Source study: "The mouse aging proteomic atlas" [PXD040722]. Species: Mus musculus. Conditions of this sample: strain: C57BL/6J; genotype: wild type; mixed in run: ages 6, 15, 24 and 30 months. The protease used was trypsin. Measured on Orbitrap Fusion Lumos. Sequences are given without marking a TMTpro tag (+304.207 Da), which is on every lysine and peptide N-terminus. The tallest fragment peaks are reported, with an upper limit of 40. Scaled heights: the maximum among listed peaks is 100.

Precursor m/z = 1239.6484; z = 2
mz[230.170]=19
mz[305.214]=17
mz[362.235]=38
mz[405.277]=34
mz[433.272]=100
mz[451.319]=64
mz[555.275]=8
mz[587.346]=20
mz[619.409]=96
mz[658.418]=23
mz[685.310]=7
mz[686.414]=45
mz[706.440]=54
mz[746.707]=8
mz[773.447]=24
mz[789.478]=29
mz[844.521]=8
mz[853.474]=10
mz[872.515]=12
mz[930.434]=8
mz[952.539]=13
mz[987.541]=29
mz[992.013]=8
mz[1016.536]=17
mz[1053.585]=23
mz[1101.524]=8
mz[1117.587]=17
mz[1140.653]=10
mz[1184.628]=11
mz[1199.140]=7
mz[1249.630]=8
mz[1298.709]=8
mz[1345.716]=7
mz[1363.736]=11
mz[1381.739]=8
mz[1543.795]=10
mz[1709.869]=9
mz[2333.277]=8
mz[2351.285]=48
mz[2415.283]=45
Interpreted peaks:
- y1+ +K, 451.319
- y3+ +PA, 619.409
- y4+ +S, 706.440
- y5+ +M[Oxidation], 853.474
- y6+ +Y, 1016.536
- y7+ +T, 1117.587
- b1+ +G, 362.235
- b2+ +A, 433.272
- b4+ +PG, 587.346
- b5+ +V, 686.414
- b6+ +S, 773.447
- b7+ +V, 872.515
- b8+ +D, 987.541
- y5-CH4SO+, 789.478
- y6-CH4SO+, 952.539
- y7-CH4SO+, 1053.585
- b10-CH4SO+, 1184.628
- a2+, 405.277
- a5+, 658.418
- a7+, 844.521
- int(PGVSVD), 555.275
- cleaved tag, 305.214
Rank 1: GAPGVSVDM[Oxidation]NITYM[Oxidation]SPAK
Match confidence: near certain
Modified residues: oxidation on M9 and oxidation on M14
Elemental formula: C95[13C]14H178N22[15N]4O34S2
Error: +1.3 ppm
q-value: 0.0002
Protein match: Acyl-coenzyme A thioesterase 13 (Acot13, Q9CQR4)
Organism: Mus musculus
Residues whose order the peaks leave open: P3-G4, M9-I11, P16-A17